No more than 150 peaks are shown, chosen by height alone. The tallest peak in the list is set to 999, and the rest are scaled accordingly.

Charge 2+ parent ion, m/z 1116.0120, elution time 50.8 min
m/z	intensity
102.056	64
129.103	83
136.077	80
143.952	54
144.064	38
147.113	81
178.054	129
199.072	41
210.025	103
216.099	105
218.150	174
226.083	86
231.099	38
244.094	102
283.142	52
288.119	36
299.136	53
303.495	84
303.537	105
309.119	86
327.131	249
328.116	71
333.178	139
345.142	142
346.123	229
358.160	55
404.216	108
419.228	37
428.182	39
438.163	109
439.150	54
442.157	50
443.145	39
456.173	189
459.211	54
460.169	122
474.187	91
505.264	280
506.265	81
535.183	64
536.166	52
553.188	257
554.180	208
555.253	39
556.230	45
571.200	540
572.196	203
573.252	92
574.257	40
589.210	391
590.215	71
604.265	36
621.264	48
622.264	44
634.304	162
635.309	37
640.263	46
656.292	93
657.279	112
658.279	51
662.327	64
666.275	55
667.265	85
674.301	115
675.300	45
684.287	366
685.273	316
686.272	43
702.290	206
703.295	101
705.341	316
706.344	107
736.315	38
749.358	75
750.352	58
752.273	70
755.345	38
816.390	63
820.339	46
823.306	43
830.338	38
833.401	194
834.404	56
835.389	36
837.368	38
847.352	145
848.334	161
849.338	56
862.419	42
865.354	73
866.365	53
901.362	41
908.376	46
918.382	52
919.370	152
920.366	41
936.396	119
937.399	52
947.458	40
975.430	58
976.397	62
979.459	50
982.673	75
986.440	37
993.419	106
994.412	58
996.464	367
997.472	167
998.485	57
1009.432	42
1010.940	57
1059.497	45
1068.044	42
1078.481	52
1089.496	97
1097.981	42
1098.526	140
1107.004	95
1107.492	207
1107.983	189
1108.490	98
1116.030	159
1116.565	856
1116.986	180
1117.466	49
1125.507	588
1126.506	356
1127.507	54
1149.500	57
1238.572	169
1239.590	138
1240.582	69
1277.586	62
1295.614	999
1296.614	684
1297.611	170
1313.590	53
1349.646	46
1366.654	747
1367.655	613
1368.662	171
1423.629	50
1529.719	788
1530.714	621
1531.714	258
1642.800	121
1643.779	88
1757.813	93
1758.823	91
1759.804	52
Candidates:
#1 ENTEDIYAGIEYQAETADAK [confident, 99%]
Modified residues: none
Chemical formula: C95H143N23O39
Calculated monoisotopic mass: 2229.9914 Da
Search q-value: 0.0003
From protein: Isocitrate dehydrogenase [NADP] (icd, A0ABT6TD27)
Observed mass: 2230.009 Da
Order taken from the database: E1-N2
Peaks accounted for: 102.056 [a1], 129.103 [y1-H2O], 136.077 [imm Y], 147.113 [y1], 216.099 [a2], 218.150 [y2], 226.083 [b2-H2O], 231.099 [internal-TE], 244.094 [b2], 288.119 [internal-TAD], 327.131 [b3-H2O], 328.116 [b3-NH3], 333.178 [y3], 345.142 [b3], 346.123 [internal-TED], 358.160 [internal-EDI], 404.216 [y4], 456.173 [b4-H2O], 459.211 [internal-TEDI], 460.169 [internal-NTED], 474.187 [b4], 505.264 [y5], 506.265 [y5 iso1], 571.200 [b5-H2O], 589.210 [b5], 590.215 [b5 iso1], 634.304 [y6], 635.309 [y6 iso1], 674.301 [a6], 675.300 [a6 iso1], 684.287 [b6-H2O], 685.273 [b6-NH3], 686.272 [b6-NH3 iso1], 702.290 [b6], 703.295 [b6 iso1], 705.341 [y7], 706.344 [y7 iso1], 833.401 [y8], 834.404 [y8 iso1], 837.368 [a7], 847.352 [b7-H2O], 848.334 [b7-NH3], 849.338 [b7-NH3 iso1], 865.354 [b7], 918.382 [b8-H2O], 919.370 [b8-NH3], 920.366 [b8-NH3 iso1], 936.396 [b8], 937.399 [b8 iso1], 976.397 [b9-NH3], 993.419 [b9], 996.464 [y9], 997.472 [y9 iso1], 998.485 [y9 iso2], 1107.004 [precursor-H2O++], 1107.492 [precursor-NH3++], 1125.507 [y10], 1126.506 [y10 iso1], 1127.507 [y10 iso2], 1295.614 [y12], 1296.614 [y12 iso1], 1297.611 [y12 iso2], 1366.654 [y13], 1367.655 [y13 iso1], 1368.662 [y13 iso2], 1529.719 [y14], 1530.714 [y14 iso1], 1531.714 [y14 iso2], 1642.800 [y15], 1757.813 [y16], 1758.823 [y16 iso1]

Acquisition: Sample source (organism): Cohnella sp. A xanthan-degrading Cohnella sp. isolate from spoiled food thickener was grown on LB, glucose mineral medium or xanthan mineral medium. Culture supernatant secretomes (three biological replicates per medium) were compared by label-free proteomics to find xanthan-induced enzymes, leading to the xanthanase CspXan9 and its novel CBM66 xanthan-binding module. Experimental condition: strain: 56 VKM B-36720; genome: JAZDQE000000000; material: culture supernatant (secretome); extract: in-gel tryptic digest. Protease used: trypsin. Spectra from Q Exactive HF, fragmentation method HCD.